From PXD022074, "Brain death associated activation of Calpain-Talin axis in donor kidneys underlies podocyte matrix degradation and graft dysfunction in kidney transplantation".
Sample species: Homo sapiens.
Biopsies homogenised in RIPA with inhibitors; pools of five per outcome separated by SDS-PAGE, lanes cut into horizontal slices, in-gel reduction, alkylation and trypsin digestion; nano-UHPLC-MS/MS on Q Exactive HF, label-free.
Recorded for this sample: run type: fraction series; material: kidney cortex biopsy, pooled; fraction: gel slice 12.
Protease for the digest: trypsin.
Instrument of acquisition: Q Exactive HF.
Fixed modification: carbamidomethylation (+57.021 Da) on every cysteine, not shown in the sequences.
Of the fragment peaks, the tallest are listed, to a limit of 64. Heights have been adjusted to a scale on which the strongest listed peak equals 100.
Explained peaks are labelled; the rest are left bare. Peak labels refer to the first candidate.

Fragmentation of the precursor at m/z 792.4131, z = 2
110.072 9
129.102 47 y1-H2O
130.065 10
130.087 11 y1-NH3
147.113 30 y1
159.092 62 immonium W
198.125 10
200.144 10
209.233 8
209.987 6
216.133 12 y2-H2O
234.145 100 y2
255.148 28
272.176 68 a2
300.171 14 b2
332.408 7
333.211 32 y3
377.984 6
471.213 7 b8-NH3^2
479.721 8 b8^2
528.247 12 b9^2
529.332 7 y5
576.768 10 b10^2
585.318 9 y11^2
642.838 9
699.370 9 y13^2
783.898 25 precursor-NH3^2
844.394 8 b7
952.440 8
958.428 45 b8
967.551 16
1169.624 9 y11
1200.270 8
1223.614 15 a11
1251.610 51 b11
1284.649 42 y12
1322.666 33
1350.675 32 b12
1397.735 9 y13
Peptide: WLDSDARNPPVVSK - very high
Mods: none; Mass error: +0.8 ppm; Bonds covered: 10 of 13; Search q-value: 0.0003; Stretches of unproven order: S4-R7